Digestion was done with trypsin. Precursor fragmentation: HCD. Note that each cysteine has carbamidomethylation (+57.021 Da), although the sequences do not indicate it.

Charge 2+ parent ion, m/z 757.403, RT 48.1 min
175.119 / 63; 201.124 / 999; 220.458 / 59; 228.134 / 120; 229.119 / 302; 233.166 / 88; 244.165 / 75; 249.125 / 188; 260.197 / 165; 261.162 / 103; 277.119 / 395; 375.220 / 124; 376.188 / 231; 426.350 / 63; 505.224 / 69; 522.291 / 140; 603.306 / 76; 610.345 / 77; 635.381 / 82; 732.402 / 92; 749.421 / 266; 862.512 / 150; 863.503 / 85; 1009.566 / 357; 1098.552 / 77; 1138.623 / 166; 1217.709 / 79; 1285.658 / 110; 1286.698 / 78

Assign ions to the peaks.
260.197 y2 | 375.220 y3 | 522.291 y4 | 635.381 y5 | 749.421 y6 | 862.512 y7 | 1009.566 y8 | 1138.623 y9 | 1285.658 y10 | 229.119 b2 | 376.188 b3 | 505.224 b4 | 732.402 y6-NH3 | 201.124 a2 | 228.134 int. LN | 233.166 int. IF-CO | 249.125 int. FE-CO | 261.162 int. IF | 277.119 int. FE

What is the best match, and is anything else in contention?
#1 DIFEFLNLFDLK	confident

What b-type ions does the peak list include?
b2, b3 and b4.

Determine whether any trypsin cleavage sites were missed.
None present.